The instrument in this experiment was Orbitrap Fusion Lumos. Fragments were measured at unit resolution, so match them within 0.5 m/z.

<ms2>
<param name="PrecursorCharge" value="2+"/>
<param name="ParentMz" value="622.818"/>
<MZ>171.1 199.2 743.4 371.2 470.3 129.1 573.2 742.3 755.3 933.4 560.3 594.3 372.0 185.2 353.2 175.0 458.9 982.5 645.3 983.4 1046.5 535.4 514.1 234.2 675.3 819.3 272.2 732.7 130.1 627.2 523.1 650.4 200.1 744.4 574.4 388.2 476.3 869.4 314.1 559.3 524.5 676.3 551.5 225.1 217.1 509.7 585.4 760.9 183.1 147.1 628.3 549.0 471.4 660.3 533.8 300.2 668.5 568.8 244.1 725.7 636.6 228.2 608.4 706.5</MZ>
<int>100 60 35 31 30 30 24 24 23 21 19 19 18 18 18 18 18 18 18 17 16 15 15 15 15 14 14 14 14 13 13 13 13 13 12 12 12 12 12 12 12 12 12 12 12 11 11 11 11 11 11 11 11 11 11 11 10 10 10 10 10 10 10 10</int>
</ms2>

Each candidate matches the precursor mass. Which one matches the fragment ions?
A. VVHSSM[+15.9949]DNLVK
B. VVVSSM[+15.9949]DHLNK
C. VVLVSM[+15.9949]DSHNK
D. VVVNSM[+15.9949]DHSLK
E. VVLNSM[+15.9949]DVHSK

(E)

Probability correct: 0.99
Labelled peaks: 147.1 -> y1 | 234.2 -> y2 | 371.2 -> y3 | 470.3 -> y4 | 585.4 -> y5 | 819.3 -> y7 | 933.4 -> y8 | 1046.5 -> y9 | 199.2 -> b2 | 660.3 -> b6 | 129.1 -> y1-H2O | 217.1 -> y2-NH3 | 171.1 -> a2 | 471.4 -> y4 13C